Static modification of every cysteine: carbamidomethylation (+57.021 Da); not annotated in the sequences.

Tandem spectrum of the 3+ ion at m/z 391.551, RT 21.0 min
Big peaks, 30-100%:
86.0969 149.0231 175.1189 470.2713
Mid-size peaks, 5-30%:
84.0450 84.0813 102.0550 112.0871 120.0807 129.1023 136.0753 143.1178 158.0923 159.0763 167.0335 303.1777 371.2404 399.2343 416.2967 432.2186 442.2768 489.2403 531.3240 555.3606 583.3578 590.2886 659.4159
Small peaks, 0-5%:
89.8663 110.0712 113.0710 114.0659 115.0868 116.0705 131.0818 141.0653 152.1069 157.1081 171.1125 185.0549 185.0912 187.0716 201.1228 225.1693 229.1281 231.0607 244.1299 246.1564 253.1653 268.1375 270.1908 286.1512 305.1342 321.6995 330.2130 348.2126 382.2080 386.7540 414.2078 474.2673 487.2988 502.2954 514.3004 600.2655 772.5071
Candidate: RLEALTGEGAR
Confidence: 0.50
Runners-up: RIEALTGEGAR, 0.50
Peak annotations under the best match: y1 (175.1189), y2 (246.1564), y3 (303.1777), y4 (432.2186), y5 (489.2403), y6 (590.2886), b2 (270.1908), b3 (399.2343), b4 (470.2713), b5 (583.3578), y1-H2O (157.1081), y1-NH3 (158.0923), y2-NH3 (229.1281), y3-NH3 (286.1512), y4-H2O (414.2078), b2-NH3 (253.1653), b3-NH3 (382.2080), a3 (371.2404), a4 (442.2768), a5 (555.3606), internal TG-CO (131.0818), internal TG-H2O (141.0653), internal TG (159.0763), internal GE (187.0716), immonium E-H2O (84.0450), immonium L/I (86.0969), immonium E (102.0550), immonium R-NH3 (112.0871)

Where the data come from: The sample was obtained from Hyphomicrobium sp. MC8b. Cell pellets lysed in LDS buffer with bead beating; short SDS-PAGE, single gel band in-gel trypsin digestion; nanoLC C18 90-min gradient on Q Exactive HF, Top20 data-dependent HCD, label-free quantification. Sample details: strain: MC8b; material: cells; medium: mineral minimal medium; time: exponential phase; genome: PRJEB40967. Proteolytic enzyme: trypsin. Instrument used: Q Exactive HF.